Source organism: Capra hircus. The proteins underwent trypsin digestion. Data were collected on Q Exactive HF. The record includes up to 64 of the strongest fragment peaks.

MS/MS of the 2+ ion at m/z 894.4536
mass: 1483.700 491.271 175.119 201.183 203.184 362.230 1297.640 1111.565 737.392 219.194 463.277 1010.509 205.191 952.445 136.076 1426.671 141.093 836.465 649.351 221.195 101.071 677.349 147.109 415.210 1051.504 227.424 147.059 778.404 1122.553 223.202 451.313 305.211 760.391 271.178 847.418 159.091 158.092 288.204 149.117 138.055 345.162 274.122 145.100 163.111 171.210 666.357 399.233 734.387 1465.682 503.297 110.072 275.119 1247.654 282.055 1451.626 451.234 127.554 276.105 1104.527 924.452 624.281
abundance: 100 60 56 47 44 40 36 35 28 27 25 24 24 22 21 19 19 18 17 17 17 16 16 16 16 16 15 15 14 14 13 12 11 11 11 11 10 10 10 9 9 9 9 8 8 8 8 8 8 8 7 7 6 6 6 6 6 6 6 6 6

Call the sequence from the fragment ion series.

Neutral precursor mass: 1786.893 Da, from m/z 894.4536 at charge 2+.

y ladder as read from the C-terminus, with water plus a proton (19.018) as the base:
y1 175.119: +156.101 = R
y2 288.204: +113.085 = L/I
y4 503.297: +215.093 = tentatively N + T, or Q + S, order unknown
y5 666.357: +163.060 = Y
y6 737.392: +71.035 = A
y7 836.465: +99.073 = V
y(n) 1010.509: +174.044 = unidentified residues
y(n) 1111.565: +101.056 = T
y(n) 1297.640: +186.075 = W
y(n) 1426.671: +129.031 = E
MH+ exceeds the last y ion by 361.23, corresponding to G with the terminal +304.21

Here is the b series, read from the N-terminus and starting from a proton (1.007):
b1 362.230: +361.223 = G with the terminal +304.21
b2 491.271: +129.041 = E
b3 677.349: +186.078 = W
b4 778.404: +101.055 = T
b(n) 952.445: +174.041 = unidentified residues
b(n) 1051.504: +99.059 = V
b(n) 1122.553: +71.049 = A

So far the sequence reads [iTRAQ8plex]-GEWT<174.041>VAY<215.093>LR, with masses in place of the unread parts. L is written for L/I.

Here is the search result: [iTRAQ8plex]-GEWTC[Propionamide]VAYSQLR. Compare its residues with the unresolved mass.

Gap 174.041 -> C[Propionamide] (174.046)
Gap 215.093 -> SQ (215.091)
The whole peptide comes to 1786.898 Da, against 1786.893 measured.

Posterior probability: 90%
What each peak is: {"Q immonium": 101.071, "Y immonium": 136.076, "y1-NH3": 158.092, "W immonium": 159.091, "y1": 175.119, "y2-NH3": 271.178, "int(C[Propionamide]V)": 274.122, "y2": 288.204, "tag ion": 305.211, "int(C[Propionamide]VA)": 345.162, "b1": 362.230, "y3-NH3": 399.233, "a2": 463.277, "b2": 491.271, "y4": 503.297, "a3": 649.351, "y5": 666.357, "b3": 677.349, "y6": 737.392, "b4-H2O": 760.391, "b4": 778.404, "y7": 836.465, "a5": 924.452, "b5": 952.445, "y8": 1010.509, "b6": 1051.504, "b7-H2O": 1104.527, "y9": 1111.565, "b7": 1122.553, "y10": 1297.640, "y11": 1426.671, "b10-NH3": 1483.700}